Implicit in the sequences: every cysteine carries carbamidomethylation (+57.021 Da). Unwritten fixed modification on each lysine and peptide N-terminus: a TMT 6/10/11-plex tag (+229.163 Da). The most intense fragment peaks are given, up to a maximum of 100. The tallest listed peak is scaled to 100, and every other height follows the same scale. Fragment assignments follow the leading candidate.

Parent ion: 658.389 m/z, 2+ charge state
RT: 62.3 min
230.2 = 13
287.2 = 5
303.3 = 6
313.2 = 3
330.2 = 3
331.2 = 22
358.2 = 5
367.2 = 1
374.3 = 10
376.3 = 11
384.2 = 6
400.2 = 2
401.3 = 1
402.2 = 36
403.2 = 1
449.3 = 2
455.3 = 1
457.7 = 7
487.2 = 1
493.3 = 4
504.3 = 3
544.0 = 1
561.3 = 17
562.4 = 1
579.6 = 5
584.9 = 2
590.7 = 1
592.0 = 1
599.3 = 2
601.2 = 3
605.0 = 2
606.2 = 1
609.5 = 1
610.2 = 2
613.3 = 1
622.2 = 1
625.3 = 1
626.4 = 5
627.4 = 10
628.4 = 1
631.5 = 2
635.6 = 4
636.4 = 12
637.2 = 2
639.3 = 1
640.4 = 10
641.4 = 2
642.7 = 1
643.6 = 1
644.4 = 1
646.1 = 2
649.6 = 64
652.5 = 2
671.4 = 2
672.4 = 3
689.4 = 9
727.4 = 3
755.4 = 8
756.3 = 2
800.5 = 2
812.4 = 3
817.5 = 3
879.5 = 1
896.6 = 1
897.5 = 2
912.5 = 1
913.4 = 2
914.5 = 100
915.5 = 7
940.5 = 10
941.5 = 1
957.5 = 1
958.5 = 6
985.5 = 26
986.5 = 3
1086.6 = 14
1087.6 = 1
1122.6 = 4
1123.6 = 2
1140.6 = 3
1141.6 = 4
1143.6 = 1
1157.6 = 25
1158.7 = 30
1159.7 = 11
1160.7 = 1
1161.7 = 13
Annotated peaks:
a1	303.3
b1	331.2
y1-H2O	358.2
a2	374.3
y1	376.3
b2-H2O	384.2
b2	402.2
b2 M+1	403.2
y6^2	457.7
y7^2	493.3
y2	504.3
y3	561.3
y3 M+1	562.4
b4-NH3	610.2
b4	627.4
b4 M+1	628.4
p-H2O^2	649.6
y4-H2O	671.4
y4-NH3	672.4
y4	689.4
a5	727.4
b5	755.4
b5 M+1	756.3
b6	812.4
y5	817.5
y6-NH3	897.5
y6	914.5
y6 M+1	915.5
b7	940.5
b7 M+1	941.5
y7	985.5
y7 M+1	986.5
Interpretation: TAPQQGQK
Match confidence: high
Mods: only the fixed ones
Intensity explained: 64%
Bond coverage: 7 of 7
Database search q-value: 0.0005
Taxon: Rattus norvegicus
Order not fixed by the main ion series: none

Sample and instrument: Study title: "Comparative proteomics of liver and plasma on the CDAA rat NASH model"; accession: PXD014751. The biological source of the sample is Rattus norvegicus. Conditions of this sample: strain: Han Wistar (RjHan:WI); time: 12 weeks on diet; diet: CDAA and CSAA animals mixed in one TMT plex. The digestion used trypsin. The fragmentation method was CID, and the measurements were made on Orbitrap Fusion Lumos. MS2 resolution: low (0.5 m/z tolerance).